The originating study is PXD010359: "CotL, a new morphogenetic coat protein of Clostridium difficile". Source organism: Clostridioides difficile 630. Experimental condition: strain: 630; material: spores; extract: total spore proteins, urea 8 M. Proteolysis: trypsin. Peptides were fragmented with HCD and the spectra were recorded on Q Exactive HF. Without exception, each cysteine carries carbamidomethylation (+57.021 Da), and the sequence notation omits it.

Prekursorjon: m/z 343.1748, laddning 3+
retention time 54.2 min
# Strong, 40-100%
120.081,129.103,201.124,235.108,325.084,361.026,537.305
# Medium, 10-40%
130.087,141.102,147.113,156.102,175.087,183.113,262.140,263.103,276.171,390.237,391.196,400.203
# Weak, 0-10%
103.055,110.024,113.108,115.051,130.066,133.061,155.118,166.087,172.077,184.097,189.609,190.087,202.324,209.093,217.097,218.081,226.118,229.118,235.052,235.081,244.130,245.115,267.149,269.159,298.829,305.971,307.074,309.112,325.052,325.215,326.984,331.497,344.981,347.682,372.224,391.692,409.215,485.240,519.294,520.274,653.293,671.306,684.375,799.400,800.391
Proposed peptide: DIDFFKDK
Confidence in the match: 99%
PTMs: none
Theoretical neutral mass: 1026.5022 Da
Intensity explained: 64%
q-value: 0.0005
Observed mass: 1026.503 Da
Ions assigned:
201.124  a2
235.108  DF-CO internal
120.081  imm F
537.305  y4
129.103  y1-H2O
262.140  y2
400.203  y6 2+
390.237  y3
147.113  y1
130.087  y1-NH3
276.171  FK internal
391.196  y6-H2O 2+
263.103  DF internal
244.130  y2-H2O
799.400  y6
684.375  y5
519.294  y4-H2O
372.224  y3-H2O
229.118  b2
391.692  y6-NH3 2+
269.159  y4 2+
520.274  y4-NH3
245.115  y2-NH3